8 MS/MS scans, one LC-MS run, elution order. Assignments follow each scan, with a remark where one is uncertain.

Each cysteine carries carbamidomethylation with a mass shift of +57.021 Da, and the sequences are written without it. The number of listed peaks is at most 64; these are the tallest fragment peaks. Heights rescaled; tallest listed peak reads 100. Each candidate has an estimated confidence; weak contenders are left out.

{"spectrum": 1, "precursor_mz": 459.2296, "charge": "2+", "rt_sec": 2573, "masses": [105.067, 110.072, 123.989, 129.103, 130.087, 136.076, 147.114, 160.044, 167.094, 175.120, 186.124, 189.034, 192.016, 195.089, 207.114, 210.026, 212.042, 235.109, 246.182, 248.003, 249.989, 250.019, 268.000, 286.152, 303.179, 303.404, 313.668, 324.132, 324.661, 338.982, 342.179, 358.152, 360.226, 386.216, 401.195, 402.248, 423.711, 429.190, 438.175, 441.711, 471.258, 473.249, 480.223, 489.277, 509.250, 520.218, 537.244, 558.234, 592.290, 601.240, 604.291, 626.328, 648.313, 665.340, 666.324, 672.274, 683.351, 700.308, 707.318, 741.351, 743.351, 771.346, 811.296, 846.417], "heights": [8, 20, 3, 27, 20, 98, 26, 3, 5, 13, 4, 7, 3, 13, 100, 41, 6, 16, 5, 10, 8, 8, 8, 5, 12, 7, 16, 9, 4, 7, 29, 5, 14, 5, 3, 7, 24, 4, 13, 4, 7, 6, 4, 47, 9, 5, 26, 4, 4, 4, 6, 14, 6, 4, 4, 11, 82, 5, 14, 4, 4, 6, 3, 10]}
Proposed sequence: ADGGHSFVK
Reliability: 0.45
Competing matches: anything else 0.55
Precursor neutral mass: 916.445 Da
Peak assignments: imm H at 110.072 | y1-H2O at 129.103 | y1-NH3 at 130.087 | y1 at 147.114 | y2 at 246.182 | y8 2+ at 423.711 | b5 at 438.175 | b7 at 672.274 | a8 at 743.351 | b8 at 771.346 | y8 at 846.417

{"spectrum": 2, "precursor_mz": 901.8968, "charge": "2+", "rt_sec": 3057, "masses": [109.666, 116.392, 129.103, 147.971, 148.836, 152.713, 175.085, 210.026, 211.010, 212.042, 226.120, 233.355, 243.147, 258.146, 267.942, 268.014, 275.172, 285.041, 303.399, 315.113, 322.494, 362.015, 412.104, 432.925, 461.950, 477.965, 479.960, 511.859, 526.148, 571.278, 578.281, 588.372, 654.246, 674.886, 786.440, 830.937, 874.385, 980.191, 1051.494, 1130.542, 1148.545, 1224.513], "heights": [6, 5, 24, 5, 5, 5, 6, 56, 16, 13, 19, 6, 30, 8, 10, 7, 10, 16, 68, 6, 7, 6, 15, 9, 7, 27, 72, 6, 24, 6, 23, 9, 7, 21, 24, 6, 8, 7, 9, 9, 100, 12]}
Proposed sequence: no peptide assigned
Precursor neutral mass: 1801.779 Da

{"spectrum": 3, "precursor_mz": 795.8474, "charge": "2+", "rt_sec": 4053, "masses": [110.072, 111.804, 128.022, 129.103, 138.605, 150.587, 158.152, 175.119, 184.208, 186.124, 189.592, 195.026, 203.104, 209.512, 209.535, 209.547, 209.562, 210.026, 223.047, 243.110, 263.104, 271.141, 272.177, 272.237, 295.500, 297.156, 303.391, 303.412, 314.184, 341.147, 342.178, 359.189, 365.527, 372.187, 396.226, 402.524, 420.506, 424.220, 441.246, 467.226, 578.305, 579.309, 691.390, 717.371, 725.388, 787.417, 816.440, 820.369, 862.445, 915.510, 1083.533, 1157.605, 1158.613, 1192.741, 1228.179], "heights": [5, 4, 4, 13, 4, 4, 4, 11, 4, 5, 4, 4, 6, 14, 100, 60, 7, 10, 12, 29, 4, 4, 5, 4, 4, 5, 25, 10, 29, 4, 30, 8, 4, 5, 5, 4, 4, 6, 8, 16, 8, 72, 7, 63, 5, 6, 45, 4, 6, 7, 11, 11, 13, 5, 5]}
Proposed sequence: no peptide assigned
Precursor neutral mass: 1589.680 Da

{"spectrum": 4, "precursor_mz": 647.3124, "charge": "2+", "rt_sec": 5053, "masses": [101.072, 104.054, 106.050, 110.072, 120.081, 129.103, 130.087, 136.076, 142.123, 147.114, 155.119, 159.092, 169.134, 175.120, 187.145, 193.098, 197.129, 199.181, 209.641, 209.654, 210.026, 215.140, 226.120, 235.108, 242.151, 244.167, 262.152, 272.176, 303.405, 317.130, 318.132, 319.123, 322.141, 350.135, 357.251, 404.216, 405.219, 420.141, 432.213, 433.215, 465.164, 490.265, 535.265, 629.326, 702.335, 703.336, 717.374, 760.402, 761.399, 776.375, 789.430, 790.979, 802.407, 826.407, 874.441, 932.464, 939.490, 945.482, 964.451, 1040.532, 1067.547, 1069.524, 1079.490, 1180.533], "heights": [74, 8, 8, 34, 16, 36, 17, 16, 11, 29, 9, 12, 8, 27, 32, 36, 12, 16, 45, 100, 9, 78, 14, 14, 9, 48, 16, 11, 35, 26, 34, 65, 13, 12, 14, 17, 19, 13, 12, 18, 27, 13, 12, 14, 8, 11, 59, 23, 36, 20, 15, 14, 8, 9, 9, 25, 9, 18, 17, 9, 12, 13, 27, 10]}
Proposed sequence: LTDGNCEFLPK
Reliability: 0.90
Competing matches: n/a
Explained intensity: 24%
Precursor neutral mass: 1292.610 Da
Peak assignments: imm F at 120.081 | y1-H2O at 129.103 | y1-NH3 at 130.087 | y1 at 147.114 | a2 at 187.145 | b2-H2O at 197.129 | b2 at 215.140 | y2 at 244.167 | y3 at 357.251 | y6-NH3 at 776.375 | y9 at 1079.490 | y10 at 1180.533

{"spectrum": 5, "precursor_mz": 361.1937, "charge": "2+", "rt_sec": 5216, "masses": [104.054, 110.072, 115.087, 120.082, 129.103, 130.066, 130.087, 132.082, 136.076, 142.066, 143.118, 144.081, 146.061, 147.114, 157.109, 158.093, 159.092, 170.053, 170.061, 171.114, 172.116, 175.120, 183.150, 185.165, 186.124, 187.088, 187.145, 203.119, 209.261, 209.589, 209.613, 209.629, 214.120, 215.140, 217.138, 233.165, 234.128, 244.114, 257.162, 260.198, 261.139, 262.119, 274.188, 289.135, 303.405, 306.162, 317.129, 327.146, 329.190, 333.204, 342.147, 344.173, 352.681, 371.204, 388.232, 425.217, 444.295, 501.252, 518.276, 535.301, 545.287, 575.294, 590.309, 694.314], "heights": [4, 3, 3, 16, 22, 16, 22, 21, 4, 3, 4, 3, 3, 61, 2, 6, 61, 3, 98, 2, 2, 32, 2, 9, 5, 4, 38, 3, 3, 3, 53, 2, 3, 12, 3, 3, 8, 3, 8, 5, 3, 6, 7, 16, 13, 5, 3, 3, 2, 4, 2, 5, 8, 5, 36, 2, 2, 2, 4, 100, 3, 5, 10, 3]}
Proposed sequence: unassigned
Precursor neutral mass: 720.373 Da

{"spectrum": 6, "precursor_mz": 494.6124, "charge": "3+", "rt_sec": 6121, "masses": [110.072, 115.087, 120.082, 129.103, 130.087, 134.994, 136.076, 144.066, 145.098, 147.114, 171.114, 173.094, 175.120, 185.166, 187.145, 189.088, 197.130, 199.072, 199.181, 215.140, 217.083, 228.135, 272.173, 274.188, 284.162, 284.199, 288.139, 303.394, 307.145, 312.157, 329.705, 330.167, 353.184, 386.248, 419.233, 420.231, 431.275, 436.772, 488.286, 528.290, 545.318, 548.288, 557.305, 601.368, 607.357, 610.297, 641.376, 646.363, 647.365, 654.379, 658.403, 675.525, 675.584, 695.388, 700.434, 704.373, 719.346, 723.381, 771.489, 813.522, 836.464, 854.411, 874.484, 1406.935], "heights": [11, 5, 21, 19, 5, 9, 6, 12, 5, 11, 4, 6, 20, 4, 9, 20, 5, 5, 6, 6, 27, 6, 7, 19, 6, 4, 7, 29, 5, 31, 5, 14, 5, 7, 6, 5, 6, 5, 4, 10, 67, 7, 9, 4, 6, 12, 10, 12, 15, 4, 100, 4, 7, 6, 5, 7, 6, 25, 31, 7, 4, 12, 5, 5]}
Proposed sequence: LLNANNPSLPMGIK
Reliability: 0.50
Competing matches: anything else 0.50
Precursor neutral mass: 1480.815 Da
Peak assignments: y1-H2O at 129.103 | y1-NH3 at 130.087 | y1 at 147.114 | a2 at 199.181 | y6 2+ at 329.705 | y5-NH3 at 528.290 | y5 at 545.318 | y6-NH3 at 641.376 | y6 at 658.403

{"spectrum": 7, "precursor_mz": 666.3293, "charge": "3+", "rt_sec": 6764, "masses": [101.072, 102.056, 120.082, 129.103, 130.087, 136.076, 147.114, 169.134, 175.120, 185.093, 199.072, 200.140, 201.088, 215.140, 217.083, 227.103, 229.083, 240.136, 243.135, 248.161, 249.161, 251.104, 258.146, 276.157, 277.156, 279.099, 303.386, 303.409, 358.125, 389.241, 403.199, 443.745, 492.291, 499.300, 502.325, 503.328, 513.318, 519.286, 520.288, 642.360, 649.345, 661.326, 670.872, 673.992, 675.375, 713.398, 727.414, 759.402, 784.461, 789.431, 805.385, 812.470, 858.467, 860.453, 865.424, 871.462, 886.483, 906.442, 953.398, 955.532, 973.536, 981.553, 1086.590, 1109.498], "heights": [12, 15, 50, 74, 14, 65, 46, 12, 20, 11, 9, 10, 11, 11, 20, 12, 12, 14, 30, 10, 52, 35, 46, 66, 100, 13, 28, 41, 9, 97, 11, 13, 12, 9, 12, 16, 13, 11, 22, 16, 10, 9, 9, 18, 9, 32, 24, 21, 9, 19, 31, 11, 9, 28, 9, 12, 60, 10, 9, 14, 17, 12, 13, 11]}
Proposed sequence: none found
Precursor neutral mass: 1995.966 Da

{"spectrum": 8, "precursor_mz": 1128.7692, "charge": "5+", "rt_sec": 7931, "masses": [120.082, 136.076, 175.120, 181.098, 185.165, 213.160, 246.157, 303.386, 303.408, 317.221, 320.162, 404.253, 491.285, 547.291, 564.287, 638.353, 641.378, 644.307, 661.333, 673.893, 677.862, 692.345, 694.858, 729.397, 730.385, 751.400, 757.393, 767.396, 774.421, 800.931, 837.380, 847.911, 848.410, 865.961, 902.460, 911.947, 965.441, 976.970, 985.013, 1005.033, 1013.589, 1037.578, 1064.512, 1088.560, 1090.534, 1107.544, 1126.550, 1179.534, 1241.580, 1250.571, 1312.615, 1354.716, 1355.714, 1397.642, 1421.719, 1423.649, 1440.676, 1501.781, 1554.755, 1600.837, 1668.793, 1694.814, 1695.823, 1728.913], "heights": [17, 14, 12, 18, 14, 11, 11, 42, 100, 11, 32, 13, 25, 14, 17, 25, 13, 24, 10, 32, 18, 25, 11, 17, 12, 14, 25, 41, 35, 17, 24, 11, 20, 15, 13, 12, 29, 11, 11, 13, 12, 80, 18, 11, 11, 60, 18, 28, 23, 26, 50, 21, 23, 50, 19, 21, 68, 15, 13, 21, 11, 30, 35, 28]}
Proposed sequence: no reliable match
Precursor neutral mass: 5638.810 Da

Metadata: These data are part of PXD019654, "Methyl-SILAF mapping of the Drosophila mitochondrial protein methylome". The analysed material came from Drosophila melanogaster. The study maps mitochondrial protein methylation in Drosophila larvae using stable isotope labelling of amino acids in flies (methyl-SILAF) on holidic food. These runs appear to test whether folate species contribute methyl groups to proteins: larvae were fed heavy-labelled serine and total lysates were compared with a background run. The peptides result from digestion with trypsin. Spectra were acquired by HCD fragmentation.